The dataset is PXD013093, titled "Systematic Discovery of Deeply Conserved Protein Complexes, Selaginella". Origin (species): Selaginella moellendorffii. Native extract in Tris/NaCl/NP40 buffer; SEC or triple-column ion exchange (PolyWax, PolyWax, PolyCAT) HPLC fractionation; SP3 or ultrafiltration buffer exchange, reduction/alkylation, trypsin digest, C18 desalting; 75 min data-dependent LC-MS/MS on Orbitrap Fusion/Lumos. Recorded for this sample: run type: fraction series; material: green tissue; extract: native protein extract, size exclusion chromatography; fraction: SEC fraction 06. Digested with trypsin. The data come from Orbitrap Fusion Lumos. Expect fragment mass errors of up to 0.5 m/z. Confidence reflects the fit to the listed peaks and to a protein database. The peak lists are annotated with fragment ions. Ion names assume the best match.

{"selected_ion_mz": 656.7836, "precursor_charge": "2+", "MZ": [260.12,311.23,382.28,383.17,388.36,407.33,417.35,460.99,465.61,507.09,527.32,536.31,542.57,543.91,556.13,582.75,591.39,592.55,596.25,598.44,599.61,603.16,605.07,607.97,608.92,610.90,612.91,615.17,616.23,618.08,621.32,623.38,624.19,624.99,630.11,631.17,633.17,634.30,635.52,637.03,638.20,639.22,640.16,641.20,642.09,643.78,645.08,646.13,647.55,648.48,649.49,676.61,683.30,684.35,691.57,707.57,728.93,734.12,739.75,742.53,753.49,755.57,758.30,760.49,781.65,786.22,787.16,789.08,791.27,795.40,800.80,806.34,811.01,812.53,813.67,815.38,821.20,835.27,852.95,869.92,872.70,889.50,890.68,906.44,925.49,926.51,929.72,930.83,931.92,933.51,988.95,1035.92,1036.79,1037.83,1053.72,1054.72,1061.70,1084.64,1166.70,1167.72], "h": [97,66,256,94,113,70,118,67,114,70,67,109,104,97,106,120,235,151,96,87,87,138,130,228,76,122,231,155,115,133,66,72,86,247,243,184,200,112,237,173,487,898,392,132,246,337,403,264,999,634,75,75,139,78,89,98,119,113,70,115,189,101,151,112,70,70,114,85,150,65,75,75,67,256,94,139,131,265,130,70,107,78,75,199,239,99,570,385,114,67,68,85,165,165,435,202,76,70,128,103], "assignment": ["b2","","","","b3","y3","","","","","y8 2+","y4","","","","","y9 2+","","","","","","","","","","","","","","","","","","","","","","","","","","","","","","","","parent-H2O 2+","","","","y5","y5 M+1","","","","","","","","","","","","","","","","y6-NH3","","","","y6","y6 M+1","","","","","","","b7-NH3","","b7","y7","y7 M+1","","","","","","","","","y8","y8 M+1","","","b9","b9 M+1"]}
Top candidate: MQQLEM[Oxidation]EMEK
Confidence: near certain, 99%
Chemical formula: C52H89N13O20S3
Calculated mass: 1311.5509 Da
Precursor error: +1.3 ppm
Intensity explained: 23%
Bonds covered: 8 of 9
Protein: histone acetyltransferase (SELMODRAFT_406065, D8R0K0)
Species: Selaginella moellendorffii